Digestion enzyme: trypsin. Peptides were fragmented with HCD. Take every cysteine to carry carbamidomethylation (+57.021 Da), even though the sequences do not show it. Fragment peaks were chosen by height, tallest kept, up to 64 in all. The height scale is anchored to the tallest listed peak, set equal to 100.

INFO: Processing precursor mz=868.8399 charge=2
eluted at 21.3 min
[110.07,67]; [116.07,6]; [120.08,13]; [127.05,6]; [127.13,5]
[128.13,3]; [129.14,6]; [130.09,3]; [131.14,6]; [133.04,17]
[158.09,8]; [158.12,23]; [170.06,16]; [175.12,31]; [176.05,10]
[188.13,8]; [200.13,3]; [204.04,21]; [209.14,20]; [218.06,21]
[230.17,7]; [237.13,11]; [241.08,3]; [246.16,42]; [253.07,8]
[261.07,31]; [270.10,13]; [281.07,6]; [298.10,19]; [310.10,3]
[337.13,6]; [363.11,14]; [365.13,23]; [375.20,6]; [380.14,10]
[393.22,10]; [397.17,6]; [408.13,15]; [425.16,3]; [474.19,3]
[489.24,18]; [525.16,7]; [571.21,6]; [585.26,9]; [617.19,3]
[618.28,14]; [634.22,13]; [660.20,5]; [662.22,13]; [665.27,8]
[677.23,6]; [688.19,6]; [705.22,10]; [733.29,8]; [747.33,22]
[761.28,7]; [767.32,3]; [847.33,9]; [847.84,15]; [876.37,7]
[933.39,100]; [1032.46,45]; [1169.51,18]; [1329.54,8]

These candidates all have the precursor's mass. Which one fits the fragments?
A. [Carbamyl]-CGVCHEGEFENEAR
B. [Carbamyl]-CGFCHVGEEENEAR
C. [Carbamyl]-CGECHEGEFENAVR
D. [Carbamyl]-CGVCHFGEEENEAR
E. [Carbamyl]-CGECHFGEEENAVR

[Carbamyl]-CGFCHVGEEENEAR, listed as B.

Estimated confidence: very strong, 99%
Matched peaks: {"y1": 175.12, "y2": 246.16, "y3": 375.20, "y4": 489.24, "y5": 618.28, "y6": 747.33, "y7": 876.37, "y8": 933.39, "y9": 1032.46, "y10": 1169.51, "y10^2": 585.26, "y11": 1329.54, "y11^2": 665.27, "y13^2": 767.32, "b1": 204.04, "b2": 261.07, "b3": 408.13, "b5": 705.22, "y1-NH3": 158.09, "a1": 176.05, "a3": 380.14, "a5": 677.23, "internal HV-CO": 209.14, "internal HV": 237.13, "internal CH-CO": 270.10, "internal CH": 298.10, "internal GFC": 365.13, "internal CHV": 397.17, "Imm-H": 110.07, "Imm-F": 120.08, "Imm-C(cam)": 133.04}